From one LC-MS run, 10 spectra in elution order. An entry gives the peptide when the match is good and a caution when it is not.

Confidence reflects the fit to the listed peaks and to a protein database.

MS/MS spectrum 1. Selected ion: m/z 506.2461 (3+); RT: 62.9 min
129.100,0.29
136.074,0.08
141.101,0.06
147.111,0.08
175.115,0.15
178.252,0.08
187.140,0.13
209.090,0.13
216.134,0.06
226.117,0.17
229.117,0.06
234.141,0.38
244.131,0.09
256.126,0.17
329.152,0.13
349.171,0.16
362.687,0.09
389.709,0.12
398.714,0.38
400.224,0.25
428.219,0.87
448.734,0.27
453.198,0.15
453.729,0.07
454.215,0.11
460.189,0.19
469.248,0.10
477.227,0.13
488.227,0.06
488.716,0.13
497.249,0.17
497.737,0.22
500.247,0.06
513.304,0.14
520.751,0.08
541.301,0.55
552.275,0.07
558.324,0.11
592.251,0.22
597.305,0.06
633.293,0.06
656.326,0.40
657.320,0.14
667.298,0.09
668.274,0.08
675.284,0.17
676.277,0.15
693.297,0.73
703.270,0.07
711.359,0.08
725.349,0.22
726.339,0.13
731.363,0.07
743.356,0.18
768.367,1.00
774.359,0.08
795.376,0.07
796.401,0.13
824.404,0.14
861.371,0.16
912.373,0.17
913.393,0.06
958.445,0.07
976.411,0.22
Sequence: RDGVLDS(-18.01)VTDQDSK
Est. probability: 30%
Next best: RDGVLDSVT(-18.01)DQDSK [25%]; something else [45%]
Too few site-determining ions to place the modification firmly.
Neutral mass: 1515.716 Da
Marked peaks, assuming the first: 147.11 (y1) | 234.14 (y2) | 349.17 (y3) | 477.23 (y4) | 592.25 (y5) | 693.30 (y6) | 861.37 (y8) | 976.41 (y9) | 488.72 (y9²⁺) | 329.15 (b3) | 428.22 (b4) | 541.30 (b5) | 656.33 (b6) | 725.35 (b7) | 824.40 (b8) | 520.75 (b10²⁺) | 129.10 (y1-H2O) | 216.13 (y2-H2O) | 675.28 (y6-H2O) | 676.28 (y6-NH3) | 774.36 (y7-H2O) | 633.29 (b12-H2O²⁺) | 400.22 (a4) | 500.25 (precursor-H2O³⁺) | 229.12 (internal LD)

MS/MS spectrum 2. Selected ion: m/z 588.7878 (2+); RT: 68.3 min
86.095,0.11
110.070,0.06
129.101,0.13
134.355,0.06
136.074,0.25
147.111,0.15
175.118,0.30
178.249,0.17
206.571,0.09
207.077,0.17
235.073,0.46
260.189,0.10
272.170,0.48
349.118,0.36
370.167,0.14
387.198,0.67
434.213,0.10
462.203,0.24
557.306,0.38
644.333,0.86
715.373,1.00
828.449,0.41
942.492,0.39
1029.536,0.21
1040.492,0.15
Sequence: no reliable match
Neutral mass: 1175.561 Da

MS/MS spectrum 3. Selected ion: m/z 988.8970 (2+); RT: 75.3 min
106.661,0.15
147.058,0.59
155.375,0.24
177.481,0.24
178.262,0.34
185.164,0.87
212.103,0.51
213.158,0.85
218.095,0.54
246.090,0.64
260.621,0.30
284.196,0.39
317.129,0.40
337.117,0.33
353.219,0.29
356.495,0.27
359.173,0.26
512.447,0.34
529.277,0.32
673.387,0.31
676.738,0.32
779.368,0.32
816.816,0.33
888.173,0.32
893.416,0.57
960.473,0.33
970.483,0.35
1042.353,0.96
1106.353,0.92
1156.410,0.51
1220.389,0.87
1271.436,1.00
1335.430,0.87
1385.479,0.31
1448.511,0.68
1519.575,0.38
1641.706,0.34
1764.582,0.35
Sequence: VIAC(+71.04)AIDNPEAC(+71.04)EM(+15.99)C(+71.04)SG plus a sodium ion in place of a proton (+21.982 Da), site not determined
Est. probability: 40%
Next best: something else [60%]
Neutral mass: 1975.779 Da
Marked peaks: 337.12 (y3) | 1106.35 (y9) | 1220.39 (y10) | 1335.43 (y11) | 1448.51 (y12) | 213.16 (b2) | 284.20 (b3) | 529.28 (b5) | 1042.35 (y9-CH4SO) | 185.16 (a2) | 317.13 (internal AC[+71.0371]A) | 359.17 (internal IAC[+71.0371])

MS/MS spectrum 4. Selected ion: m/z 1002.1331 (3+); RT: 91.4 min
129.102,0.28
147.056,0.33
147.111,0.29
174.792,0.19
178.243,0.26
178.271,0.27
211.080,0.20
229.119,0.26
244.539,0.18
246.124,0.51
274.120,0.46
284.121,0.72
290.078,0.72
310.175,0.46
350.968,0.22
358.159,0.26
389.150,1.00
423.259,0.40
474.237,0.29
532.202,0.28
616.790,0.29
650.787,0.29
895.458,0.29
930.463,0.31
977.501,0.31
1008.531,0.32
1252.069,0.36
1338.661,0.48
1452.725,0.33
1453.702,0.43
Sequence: VC[+71.0371]DIEYEQLC[+71.0371]NVDSKDIN[+0.9840]EDILYK
Est. probability: 80%
Next best: something else [20%]
Neutral mass: 3003.377 Da
Marked peaks: 147.11 (y1) | 310.18 (y2) | 423.26 (y3) | 895.46 (y7) | 1008.53 (y8) | 1338.66 (y11) | 1453.70 (y12) | 1252.07 (y20²⁺) | 274.12 (b2) | 389.15 (b3) | 129.10 (y1-H2O) | 246.12 (a2) | 229.12 (internal DI) | 290.08 (internal C[+71.0371]D) | 358.16 (internal DIE) | 532.20 (internal C[+71.0371]DIE)

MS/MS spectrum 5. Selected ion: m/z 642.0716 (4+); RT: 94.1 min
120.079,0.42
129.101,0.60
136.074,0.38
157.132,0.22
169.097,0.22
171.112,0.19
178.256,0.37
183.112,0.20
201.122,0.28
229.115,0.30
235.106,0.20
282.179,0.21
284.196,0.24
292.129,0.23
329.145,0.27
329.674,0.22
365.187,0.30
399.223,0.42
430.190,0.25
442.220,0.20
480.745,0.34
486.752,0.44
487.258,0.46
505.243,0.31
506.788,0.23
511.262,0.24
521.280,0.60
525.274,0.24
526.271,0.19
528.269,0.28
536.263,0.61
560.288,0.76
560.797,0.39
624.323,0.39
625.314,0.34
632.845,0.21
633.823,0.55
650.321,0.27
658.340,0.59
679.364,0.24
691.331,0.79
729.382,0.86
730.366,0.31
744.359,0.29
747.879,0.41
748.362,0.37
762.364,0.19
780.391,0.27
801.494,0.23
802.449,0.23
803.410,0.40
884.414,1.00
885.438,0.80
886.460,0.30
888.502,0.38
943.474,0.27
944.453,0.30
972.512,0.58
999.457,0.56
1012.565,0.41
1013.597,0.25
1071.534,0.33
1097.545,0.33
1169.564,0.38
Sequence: LKDNHATYQLDFFSGVAHGFAAR
Est. probability: 75%
Next best: something else [25%]
Neutral mass: 2564.257 Da
Marked peaks: 521.28 (y5) | 658.34 (y6) | 329.67 (y6²⁺) | 729.38 (y7) | 365.19 (y7²⁺) | 972.51 (y10) | 486.75 (y10²⁺) | 560.29 (y11²⁺) | 633.82 (y12²⁺) | 691.33 (y13²⁺) | 747.88 (y14²⁺) | 679.36 (b6) | 780.39 (b7) | 943.47 (b8) | 1071.53 (b9) | 536.26 (b9²⁺) | 650.32 (b11²⁺) | 625.31 (y12-NH3²⁺) | 803.41 (y15-NH3²⁺) | 171.11 (internal VA) | 235.11 (internal FS) | 292.13 (internal YQ) | 120.08 (imm(F)) | 136.07 (imm(Y))

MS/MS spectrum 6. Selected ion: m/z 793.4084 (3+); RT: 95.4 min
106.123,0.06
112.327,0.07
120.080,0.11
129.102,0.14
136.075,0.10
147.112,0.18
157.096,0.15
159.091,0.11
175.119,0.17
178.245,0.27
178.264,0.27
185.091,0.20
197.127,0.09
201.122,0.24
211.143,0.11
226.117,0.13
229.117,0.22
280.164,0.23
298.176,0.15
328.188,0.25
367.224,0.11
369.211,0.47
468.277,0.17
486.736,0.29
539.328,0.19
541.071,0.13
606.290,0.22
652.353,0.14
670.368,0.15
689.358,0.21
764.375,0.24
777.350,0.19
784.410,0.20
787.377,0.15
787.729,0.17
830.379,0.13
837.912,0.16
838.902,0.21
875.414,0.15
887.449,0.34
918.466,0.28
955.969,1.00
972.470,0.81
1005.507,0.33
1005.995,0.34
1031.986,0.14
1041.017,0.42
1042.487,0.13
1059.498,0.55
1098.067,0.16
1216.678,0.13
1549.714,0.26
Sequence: SPLAVHVVNVLGGREEDGWSEK
Est. probability: 90%
Theoretical neutral mass: 2377.2026 Da | Neutral mass: 2377.203 Da
Marked peaks: 147.11 (y1) | 606.29 (y5) | 837.91 (y15²⁺) | 887.45 (y16²⁺) | 955.97 (y17²⁺) | 1005.51 (y18²⁺) | 1041.02 (y19²⁺) | 185.09 (b2) | 298.18 (b3) | 369.21 (b4) | 468.28 (b5) | 129.10 (y1-H2O) | 280.16 (b3-H2O) | 157.10 (a2) | 787.73 (precursor-NH3³⁺) | 159.09 (imm(W))

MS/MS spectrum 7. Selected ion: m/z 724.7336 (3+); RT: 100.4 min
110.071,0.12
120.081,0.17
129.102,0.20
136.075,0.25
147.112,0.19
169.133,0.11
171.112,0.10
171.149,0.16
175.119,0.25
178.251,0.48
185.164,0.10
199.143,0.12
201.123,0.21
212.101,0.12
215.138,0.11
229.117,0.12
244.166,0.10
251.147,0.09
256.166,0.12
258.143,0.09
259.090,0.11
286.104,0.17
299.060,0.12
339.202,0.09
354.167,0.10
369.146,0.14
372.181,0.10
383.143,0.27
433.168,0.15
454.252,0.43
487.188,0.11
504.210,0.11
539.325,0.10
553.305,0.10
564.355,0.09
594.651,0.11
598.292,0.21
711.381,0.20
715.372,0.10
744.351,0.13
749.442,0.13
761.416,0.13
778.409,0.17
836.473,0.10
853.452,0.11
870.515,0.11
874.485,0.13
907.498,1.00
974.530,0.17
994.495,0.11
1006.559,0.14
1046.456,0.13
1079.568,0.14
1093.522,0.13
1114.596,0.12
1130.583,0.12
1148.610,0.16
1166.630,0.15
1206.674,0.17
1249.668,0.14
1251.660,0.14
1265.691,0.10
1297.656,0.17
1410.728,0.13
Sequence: (+42.01)-ENFALIHVSLVPVIHGEQK
Est. probability: 85%
Next best: something else [15%]
Theoretical neutral mass: 2171.1739 Da | Neutral mass: 2171.179 Da
Marked peaks: 147.11 (y1) | 598.29 (y5) | 711.38 (y6) | 907.50 (y8) | 454.25 (y8²⁺) | 1006.56 (y9) | 1206.67 (y11) | 870.52 (y16²⁺) | 286.10 (b2) | 433.17 (b3) | 504.21 (b4) | 1166.63 (b10) | 1265.69 (b11) | 129.10 (y1-H2O) | 258.14 (y2-NH3) | 487.19 (b4-NH3) | 1148.61 (b10-H2O) | 110.07 (imm(H)) | 120.08 (imm(F))

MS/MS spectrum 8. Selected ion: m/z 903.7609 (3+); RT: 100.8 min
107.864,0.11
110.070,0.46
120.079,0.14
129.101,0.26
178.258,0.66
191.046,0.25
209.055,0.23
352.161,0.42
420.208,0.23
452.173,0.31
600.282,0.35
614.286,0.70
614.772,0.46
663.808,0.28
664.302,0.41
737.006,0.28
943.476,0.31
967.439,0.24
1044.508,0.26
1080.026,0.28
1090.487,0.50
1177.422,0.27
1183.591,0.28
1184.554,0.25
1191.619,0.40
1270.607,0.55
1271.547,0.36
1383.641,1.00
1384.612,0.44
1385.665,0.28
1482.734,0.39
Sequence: EGKDTYVQFHVLSDTGFETLTGDK and a sodium ion in place of a proton (+21.982 Da), position not fixed by the fragments
Est. probability: 40%
Next best: something else [60%]
Neutral mass: 2708.261 Da
Marked peaks: 420.21 (y4) | 1383.64 (y13) | 1482.73 (y14) | 209.06 (b2) | 452.17 (b4) | 1090.49 (b9) | 663.81 (b11²⁺) | 129.10 (y1-H2O) | 1270.61 (y23-H2O²⁺) | 191.05 (b2-H2O) | 110.07 (imm(H)) | 120.08 (imm(F))

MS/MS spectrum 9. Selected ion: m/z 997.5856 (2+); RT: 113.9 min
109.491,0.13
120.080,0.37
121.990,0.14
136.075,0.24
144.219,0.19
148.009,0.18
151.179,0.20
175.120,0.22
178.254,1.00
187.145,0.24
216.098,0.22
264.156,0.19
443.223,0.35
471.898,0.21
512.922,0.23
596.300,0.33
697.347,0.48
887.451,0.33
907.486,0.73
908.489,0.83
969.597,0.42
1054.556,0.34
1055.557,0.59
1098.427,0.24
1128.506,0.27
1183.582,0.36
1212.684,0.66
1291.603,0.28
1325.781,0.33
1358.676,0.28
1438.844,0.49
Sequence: NTNLILIQN(+0.98)GLGVLELLR
Est. probability: 85%
Next best: something else [15%]
Theoretical neutral mass: 1993.1572 Da | Neutral mass: 1993.157 Da
Marked peaks: 175.12 (y1) | 969.60 (y9) | 1212.68 (y11) | 1325.78 (y12) | 1438.84 (y13) | 216.10 (b2) | 443.22 (b4)

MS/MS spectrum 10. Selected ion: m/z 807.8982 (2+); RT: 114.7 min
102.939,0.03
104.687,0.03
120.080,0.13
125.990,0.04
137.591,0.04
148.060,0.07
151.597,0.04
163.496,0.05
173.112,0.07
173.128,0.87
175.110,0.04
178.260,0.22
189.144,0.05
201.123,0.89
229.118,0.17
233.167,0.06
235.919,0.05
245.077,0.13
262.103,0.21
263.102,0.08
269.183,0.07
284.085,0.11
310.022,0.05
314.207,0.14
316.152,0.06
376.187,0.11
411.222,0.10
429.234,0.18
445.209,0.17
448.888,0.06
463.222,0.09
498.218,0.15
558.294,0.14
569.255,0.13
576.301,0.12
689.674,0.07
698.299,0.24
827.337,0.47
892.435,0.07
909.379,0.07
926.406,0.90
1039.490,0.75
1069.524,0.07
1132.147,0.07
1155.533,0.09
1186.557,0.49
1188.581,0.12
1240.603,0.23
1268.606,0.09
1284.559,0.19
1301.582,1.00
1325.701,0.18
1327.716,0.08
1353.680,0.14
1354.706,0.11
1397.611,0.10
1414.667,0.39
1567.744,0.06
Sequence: unknown
Neutral mass: 1613.782 Da

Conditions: Recorded for this sample: organism: Saccharomyces cerevisiae. Digestion enzyme: trypsin. Tandem mass spectra were obtained by HCD.